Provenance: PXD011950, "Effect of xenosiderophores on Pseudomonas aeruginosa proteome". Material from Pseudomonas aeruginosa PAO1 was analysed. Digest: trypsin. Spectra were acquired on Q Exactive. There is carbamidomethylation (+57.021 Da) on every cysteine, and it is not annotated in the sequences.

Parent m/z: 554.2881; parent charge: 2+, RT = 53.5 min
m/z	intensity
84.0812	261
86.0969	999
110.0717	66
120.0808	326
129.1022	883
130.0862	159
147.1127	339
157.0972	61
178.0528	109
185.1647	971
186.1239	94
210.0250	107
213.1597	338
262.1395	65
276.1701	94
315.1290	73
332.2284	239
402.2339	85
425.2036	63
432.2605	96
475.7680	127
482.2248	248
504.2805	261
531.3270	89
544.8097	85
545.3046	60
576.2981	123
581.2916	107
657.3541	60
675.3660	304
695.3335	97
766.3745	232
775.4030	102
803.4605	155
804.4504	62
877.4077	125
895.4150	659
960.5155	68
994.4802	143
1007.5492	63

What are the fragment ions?
147.1127 y1+, 262.1395 y2+, 425.2036 y3+, 482.2248 y4+, 581.2916 y5+, 695.3335 y6+, 766.3745 y7+, 895.4150 y8+, 994.4802 y9+, 213.1597 b2+, 129.1022 y1-H2O+, 130.0862 y1-NH3+, 877.4077 y8-H2O+, 185.1647 a2+, 315.1290 int. EAN, 84.0812 imm. K-NH3, 86.0969 imm. L/I

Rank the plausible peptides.
IVEANVGYDK
Match confidence: 0.99
Probably co-isolated: VGFKVEDGKK [z=2] - 157.0972 b2+, 332.2284 y3+, 432.2605 b4+, 531.3270 b5+, 576.2981 y5+, 675.3660 y6+, 775.4030 b7+, 803.4605 y7+, 960.5155 b9+, 1007.5492 y9+